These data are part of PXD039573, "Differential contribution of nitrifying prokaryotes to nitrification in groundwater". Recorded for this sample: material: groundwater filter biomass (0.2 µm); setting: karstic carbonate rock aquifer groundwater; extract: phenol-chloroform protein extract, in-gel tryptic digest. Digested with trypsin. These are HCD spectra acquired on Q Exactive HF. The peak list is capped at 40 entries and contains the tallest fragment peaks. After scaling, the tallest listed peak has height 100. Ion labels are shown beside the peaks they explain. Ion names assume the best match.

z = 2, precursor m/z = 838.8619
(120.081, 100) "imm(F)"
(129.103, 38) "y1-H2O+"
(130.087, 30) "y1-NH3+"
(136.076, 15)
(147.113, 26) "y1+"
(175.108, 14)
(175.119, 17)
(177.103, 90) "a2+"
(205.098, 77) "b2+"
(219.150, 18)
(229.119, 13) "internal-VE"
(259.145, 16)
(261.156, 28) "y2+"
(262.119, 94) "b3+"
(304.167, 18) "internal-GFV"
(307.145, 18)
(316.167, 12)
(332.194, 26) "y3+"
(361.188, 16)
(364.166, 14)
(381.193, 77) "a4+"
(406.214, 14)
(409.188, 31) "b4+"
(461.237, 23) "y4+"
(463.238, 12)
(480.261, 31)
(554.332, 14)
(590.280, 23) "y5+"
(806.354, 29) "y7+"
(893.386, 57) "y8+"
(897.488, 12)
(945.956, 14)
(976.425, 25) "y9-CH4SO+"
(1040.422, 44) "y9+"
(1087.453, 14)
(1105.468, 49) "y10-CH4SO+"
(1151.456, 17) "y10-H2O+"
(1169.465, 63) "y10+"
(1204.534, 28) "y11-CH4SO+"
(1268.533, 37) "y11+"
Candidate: GFGFVEM[Oxidation]SSEEEANK (prob. 0.99)
Modified residues: oxidation on M7; Mass error: +3.4 ppm; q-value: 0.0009; Precursor neutral mass: 1675.709 Da; Residues the ladder does not order: G1-F2, S9-E10